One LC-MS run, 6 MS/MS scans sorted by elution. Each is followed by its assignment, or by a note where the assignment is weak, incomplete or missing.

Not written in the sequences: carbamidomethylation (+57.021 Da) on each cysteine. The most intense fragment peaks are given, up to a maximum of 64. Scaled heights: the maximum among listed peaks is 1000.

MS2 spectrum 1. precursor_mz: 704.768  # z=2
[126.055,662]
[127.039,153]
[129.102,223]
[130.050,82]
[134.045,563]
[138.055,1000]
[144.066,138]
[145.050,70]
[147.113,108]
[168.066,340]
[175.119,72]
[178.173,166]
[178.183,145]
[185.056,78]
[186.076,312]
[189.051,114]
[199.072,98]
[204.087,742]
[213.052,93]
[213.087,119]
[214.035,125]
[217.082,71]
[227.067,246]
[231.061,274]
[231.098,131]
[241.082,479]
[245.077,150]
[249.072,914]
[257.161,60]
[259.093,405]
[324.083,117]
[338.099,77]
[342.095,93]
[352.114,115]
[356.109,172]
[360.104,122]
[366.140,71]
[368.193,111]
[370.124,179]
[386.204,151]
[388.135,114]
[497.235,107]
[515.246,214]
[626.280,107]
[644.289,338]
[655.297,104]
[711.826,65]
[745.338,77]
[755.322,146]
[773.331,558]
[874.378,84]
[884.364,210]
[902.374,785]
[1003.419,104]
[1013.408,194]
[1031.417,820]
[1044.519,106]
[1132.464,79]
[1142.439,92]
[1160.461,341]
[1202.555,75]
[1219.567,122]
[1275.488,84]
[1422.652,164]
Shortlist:
#1 KGAEEEEEEEDD [almost certain]
Mods: none; Calculated monoisotopic mass: 1407.5161 Da; Share of listed intensity explained: 58%; Cleavages seen: 9 of 11; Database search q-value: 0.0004; Taxon: Mus musculus
Fragment ions:
134.045: y1
217.082: int ED-CO
227.067: int ED-H2O
231.061: y2-H2O
231.098: int EE-CO
241.082: int EE-H2O
245.077: int ED
249.072: y2
257.161: b3
259.093: int EE
360.104: y3-H2O
368.193: b4-H2O
370.124: int EEE-H2O
386.204: b4
388.135: int EEE
497.235: b5-H2O
515.246: b5
626.280: b6-H2O
644.289: b6
745.338: a7
755.322: b7-H2O
773.331: b7
874.378: a8
884.364: b8-H2O
902.374: b8
1003.419: a9
1013.408: b9-H2O
1031.417: b9
1132.464: a10
1142.439: b10-H2O
1160.461: b10
1275.488: b11

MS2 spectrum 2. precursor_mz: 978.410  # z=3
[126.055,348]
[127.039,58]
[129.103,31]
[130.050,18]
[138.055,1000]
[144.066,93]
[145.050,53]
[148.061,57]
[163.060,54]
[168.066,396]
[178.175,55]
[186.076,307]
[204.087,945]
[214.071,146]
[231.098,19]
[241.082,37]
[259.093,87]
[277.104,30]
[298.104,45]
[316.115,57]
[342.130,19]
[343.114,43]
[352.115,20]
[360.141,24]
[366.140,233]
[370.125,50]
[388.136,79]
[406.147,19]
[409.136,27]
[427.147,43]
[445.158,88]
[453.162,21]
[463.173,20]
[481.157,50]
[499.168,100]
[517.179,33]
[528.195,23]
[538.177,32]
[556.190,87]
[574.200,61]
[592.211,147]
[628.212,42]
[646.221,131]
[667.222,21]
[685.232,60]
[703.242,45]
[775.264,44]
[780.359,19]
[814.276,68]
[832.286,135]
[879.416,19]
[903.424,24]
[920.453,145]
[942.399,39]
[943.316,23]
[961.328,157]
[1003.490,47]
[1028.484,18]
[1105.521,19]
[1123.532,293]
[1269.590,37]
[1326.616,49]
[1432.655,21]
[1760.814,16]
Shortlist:
#1 EEEEEEEENRM[Oxidation]SEEAEKQYQQN[Deamidated]K at M+1 [less likely]
#2 EEEEEEEEN[Deamidated]RM[Oxidation]SEEAEKQYQQNK at M+1 [less likely]
#3 EEEEEEEENRM[Oxidation]SEEAEKQYQQNK at M+2 [less likely]
#4 EEEEEEEENRM[Oxidation]SEEAEKQYQ[Deamidated]QNK at M+1 [less likely]
The extra dalton could be deamidation or an isotope peak.
Fragment ions for the leading candidate:
129.103: y1-H2O
231.098: a2
241.082: b2-H2O
259.093: b2
360.141: a3
370.125: b3-H2O
388.136: b3
499.168: b4-H2O
517.179: b4
628.212: b5-H2O
646.221: b5
775.264: b6
920.453: y7-NH3

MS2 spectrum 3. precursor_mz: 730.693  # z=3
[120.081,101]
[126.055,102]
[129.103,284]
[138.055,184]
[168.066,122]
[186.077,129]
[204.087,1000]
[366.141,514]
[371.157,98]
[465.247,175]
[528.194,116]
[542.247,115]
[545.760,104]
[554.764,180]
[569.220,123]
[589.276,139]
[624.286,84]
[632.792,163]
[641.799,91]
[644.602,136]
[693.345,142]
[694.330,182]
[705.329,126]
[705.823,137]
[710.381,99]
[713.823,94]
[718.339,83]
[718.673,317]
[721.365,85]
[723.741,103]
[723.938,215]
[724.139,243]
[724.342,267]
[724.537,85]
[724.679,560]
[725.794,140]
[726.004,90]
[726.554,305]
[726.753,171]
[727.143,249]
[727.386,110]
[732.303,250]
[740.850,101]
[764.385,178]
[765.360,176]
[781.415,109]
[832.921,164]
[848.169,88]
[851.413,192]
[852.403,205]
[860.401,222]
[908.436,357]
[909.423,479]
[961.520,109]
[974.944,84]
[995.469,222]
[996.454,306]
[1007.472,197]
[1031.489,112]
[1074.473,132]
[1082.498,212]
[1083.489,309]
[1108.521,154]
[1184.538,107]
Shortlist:
#1 KLLEAHEEQ[Deamidated]NSEAYTEAVK [less likely]
#2 KLLEAHEEQN[Deamidated]SEAYTEAVK [less likely]
The site of the modification is ambiguous.
Fragment ions for the leading candidate:
129.103: y1-H2O
693.345: y6-NH3
705.329: b12++
710.381: y6
724.679: prec-H2O+++
740.850: b13++
764.385: y7-NH3
781.415: y7
974.944: y17++
1031.489: y18++

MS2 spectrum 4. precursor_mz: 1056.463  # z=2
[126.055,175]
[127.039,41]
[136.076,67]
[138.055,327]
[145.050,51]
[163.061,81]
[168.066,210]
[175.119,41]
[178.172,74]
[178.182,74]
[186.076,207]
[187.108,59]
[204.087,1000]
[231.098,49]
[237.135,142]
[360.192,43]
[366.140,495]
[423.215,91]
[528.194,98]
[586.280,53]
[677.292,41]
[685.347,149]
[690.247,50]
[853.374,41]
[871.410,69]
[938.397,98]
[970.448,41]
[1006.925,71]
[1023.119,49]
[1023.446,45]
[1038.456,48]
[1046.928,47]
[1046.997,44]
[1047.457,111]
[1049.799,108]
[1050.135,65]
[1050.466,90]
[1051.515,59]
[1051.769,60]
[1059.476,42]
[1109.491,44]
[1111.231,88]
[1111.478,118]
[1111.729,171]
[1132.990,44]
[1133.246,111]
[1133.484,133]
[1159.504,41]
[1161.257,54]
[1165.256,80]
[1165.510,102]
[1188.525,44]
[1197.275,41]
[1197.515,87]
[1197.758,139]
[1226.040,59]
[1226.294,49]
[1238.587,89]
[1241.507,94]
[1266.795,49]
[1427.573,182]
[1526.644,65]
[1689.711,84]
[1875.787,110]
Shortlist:
#1 VHWYVGEGMEEGEFSEAR [almost certain]
Mods: none; Calculated monoisotopic mass: 2110.9055 Da; Share of listed intensity explained: 22%; Cleavages seen: 9 of 17; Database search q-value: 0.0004
Fragment ions:
136.076: imm. Y
175.119: y1
237.135: b2
423.215: b3
586.280: b4
685.347: b5
871.410: b7
938.397: y16++
1006.925: y17++
1047.457: prec-H2O++
1059.476: b9
1188.525: b10
1241.507: y11
1427.573: y13
1526.644: y14
1689.711: y15
1875.787: y16

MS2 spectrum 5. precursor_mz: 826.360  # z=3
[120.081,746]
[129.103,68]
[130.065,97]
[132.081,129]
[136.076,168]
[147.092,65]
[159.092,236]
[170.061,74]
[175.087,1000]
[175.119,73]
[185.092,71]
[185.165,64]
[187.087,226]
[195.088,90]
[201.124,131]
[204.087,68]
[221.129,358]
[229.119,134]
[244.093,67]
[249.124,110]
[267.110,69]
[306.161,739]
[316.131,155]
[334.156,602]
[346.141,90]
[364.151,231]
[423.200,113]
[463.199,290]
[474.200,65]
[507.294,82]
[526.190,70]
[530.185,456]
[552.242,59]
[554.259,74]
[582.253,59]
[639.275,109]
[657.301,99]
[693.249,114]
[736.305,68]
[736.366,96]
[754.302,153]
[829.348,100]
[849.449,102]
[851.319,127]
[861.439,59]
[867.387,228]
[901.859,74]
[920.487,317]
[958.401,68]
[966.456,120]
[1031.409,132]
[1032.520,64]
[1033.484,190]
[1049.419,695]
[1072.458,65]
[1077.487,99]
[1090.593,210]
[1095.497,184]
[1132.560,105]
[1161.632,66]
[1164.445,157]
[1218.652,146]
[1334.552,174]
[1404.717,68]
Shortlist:
#1 FWEVISDEHGIDPTGTYHGDSD [almost certain]
Mods: none; Calculated monoisotopic mass: 2476.0455 Da; Share of listed intensity explained: 51%; Cleavages seen: 12 of 21; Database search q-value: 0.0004
Fragment ions:
120.081: imm. F
136.076: imm. Y
159.092: imm. W
195.088: int HG
201.124: int IS
229.119: int EV
267.110: int EH
306.161: a2
316.131: int WE
334.156: b2
423.200: int HGID
463.199: b3
530.185: y5
639.275: y12++
657.301: int PTGTYH
693.249: y6
736.305: y14++
851.319: y8
901.859: y17++
958.401: y18++
1031.409: y10-H2O
1049.419: y10
1072.458: y20++
1164.445: y11
1334.552: y13

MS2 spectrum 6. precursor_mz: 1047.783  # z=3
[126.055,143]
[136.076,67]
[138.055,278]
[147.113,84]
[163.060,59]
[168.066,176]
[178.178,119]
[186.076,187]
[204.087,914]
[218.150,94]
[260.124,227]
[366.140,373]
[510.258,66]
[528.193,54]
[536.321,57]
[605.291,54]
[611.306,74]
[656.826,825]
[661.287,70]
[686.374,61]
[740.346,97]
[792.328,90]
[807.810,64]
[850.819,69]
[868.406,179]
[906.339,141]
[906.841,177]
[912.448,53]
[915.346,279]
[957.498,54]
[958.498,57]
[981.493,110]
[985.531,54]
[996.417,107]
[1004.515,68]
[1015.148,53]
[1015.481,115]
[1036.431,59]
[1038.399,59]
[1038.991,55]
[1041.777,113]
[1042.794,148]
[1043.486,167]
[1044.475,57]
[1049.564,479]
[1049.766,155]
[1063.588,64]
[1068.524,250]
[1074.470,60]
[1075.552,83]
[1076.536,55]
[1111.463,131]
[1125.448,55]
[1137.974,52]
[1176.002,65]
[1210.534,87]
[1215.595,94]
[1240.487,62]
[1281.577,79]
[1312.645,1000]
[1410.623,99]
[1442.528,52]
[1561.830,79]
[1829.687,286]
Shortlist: not identified

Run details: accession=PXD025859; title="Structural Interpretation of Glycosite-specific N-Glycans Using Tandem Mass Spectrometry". The protein sample was treated with trypsin for digestion. The mass spectrometer used was Orbitrap Fusion Lumos, with HCD as the fragmentation method.